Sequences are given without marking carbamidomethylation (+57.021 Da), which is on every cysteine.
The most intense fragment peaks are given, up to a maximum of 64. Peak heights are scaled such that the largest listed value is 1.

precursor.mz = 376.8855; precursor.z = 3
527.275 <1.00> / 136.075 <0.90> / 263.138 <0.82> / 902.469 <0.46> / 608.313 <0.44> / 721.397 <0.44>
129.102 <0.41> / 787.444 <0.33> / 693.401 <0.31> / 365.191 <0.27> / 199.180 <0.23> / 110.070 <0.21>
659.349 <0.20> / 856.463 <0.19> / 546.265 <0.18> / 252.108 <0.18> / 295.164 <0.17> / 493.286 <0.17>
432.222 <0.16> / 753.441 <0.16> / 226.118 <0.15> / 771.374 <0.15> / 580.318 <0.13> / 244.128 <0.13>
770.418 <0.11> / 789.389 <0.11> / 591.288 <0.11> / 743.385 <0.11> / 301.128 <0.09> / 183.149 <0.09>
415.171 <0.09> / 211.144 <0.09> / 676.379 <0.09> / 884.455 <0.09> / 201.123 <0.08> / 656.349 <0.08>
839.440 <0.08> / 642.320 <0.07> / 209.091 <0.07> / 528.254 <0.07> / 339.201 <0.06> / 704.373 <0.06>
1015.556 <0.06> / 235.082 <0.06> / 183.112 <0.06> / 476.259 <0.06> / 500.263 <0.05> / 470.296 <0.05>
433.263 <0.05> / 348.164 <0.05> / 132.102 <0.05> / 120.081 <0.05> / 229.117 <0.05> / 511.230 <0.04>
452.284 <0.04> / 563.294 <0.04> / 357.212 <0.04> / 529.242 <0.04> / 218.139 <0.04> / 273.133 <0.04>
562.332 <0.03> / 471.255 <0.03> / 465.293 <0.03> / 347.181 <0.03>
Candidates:
1. LLDKLNHYL, very high
Modified residues: none
Molecular formula: C53H85N13O14
Precursor error: +0.7 ppm
Backbone bonds with an ion: 8 of 8
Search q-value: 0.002
Source protein: Exocyst complex component 8 (EXOC8, Q8IYI6)
Stretches of unproven order: none
Marked peaks: y(1) (132.102), y(2) (295.164), y(3) (432.222), y(4) (546.265), y(5) (659.349), y(6) (787.444), y(7) (902.469), y(8) (1015.556), b(4) (470.296), y(4)-18 (528.254), y(4)-17 (529.242), y(5)-17 (642.320), y(6)-17 (770.418), y(7)-18 (884.455), b(4)-18 (452.284), a(2) (199.180), int(LDK) (357.212), int(LNH) (365.191), int(NHY) (415.171), int(DKLN) (471.255), int(KLNH) (493.286), imm H (110.070), imm Y (136.075)

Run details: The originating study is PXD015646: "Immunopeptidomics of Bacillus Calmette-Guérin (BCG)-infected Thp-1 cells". Proteolytic digestion was not part of the sample preparation. Instrument | Orbitrap Fusion Lumos.